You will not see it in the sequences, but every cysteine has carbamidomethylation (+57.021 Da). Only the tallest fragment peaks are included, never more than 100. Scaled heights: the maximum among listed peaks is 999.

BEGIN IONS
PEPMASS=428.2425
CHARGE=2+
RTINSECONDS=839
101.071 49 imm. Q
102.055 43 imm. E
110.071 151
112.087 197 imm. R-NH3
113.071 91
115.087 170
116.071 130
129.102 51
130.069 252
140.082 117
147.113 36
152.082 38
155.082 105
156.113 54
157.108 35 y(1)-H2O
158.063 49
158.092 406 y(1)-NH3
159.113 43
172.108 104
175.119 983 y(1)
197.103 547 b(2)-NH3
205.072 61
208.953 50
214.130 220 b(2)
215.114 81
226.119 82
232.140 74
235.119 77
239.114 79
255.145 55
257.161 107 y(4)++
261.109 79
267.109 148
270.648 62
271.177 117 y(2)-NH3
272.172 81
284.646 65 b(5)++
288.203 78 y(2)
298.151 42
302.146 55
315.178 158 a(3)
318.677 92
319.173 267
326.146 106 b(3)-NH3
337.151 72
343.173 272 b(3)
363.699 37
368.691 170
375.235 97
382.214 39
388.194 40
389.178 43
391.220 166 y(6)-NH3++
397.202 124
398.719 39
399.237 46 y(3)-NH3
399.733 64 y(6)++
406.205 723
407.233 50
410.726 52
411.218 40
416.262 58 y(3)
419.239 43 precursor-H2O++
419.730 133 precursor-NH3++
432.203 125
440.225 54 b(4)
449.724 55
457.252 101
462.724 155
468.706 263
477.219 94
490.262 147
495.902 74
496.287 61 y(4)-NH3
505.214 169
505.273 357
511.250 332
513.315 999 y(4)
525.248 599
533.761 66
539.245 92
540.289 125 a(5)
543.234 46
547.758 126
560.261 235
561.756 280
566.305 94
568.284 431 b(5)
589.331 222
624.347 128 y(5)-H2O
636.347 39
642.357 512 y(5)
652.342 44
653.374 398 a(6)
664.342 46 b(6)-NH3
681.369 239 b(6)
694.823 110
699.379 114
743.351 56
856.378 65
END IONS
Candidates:
* GREPQLR (0.99)
Formula: C35H62N14O11; Calculated monoisotopic mass: 854.4722 Da; Mass error: -2.1 ppm; Explained intensity: 45%; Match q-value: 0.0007; Organism: Mus musculus; Measured neutral mass: 854.470 Da; Cleavage: one end was not made by the enzyme; Order taken from the database: none

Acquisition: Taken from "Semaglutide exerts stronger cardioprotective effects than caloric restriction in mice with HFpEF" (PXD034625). Sample: Mus musculus. Sample conditions: material: blood plasma. Cleavage enzyme: trypsin. Peptides were fragmented with HCD.